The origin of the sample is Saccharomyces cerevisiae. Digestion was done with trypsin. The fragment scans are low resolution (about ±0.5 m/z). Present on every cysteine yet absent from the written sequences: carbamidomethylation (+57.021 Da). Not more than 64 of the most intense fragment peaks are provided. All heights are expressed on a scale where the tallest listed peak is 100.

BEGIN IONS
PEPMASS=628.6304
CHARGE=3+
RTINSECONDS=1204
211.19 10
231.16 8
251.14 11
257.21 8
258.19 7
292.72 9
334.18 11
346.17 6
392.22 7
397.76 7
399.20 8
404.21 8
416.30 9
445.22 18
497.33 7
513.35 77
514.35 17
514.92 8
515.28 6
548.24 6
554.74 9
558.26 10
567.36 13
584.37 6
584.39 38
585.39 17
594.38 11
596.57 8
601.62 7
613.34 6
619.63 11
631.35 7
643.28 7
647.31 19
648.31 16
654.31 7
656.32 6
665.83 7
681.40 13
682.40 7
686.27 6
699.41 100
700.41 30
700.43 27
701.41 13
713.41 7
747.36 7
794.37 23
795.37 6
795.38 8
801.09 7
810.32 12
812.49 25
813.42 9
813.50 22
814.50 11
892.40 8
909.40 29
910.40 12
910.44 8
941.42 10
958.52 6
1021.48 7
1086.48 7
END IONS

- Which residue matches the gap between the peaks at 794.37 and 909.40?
  Delta = 115.03; match: aspartate (D) (residue mass 115.03).

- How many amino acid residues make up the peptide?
  The peptide is 16 residues long.

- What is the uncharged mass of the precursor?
  1882.869 Da. Working: subtract the proton mass 1.00728 from the m/z, then multiply by 3.

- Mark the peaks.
  416.30: y3+ +IQR; 513.35: y4+ +P; 257.21: y4++; 584.39: y5+ +A; 292.72: y5++; 699.41: y6+ +D; 812.49: y7+ +L; 619.63: y10++ +FDY; 231.16: b2+ +VM; 647.31: b6+; 794.37: b7+ +F; 909.40: b8+ +D; 686.27: b12++; 567.36: y5-NH3+; 681.40: y6-H2O+; 958.52: y8-NH3+; 558.26: b5-H2O+; 548.24: a5+; 514.35: y4+ M+1; 585.39: y5+ M+1; 700.41: y6+ M+1; 795.37: b7+ M+1; 813.42: y7+ M+1; 910.40: b8+ M+1

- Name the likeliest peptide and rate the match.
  {"VMESEAFDYLDAPIQR": "99%"}

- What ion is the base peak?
  The identity of the m/z 699.41 peak is y6+: the last 6 residues (DAPIQR), charge 1+.

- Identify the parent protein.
  Pyruvate dehydrogenase E1 component subunit beta, mitochondrial (PDB1, P32473), residues 315 to 330.

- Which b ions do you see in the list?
  b2, b6, b7, b8 and b12.

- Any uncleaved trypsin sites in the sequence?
  None were missed.